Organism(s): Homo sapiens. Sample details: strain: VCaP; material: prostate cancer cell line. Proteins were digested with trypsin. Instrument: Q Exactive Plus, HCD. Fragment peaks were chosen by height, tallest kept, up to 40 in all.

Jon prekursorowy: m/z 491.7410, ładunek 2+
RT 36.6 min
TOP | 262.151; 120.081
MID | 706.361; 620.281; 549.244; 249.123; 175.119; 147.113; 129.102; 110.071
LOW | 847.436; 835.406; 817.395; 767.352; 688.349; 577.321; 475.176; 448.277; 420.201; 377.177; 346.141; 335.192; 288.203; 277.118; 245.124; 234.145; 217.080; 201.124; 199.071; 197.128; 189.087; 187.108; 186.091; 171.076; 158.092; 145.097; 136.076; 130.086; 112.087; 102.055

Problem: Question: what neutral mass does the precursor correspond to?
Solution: The expression (m/z − 1.00728) × 2 evaluates to 981.467 Da.

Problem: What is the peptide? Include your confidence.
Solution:
1. FEEELTSK 0.99

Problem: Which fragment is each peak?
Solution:
Imm-E: 102.055
Imm-F: 120.081
y1-H2O+: 129.102
y1-NH3+: 130.086
y1+: 147.113
y2+: 234.145
a2+: 249.123
b2+: 277.118
y3+: 335.192
y4+: 448.277
y5+: 577.321
y6-H2O+: 688.349
y6+: 706.361
y7-H2O+: 817.395
y7+: 835.406
Probable second peptide in the scan: ESFAEMNR [z=2] - y1+ 175.119, b2+ 217.080, y3+ 420.201, y4+ 549.244, y5+ 620.281, y6+ 767.352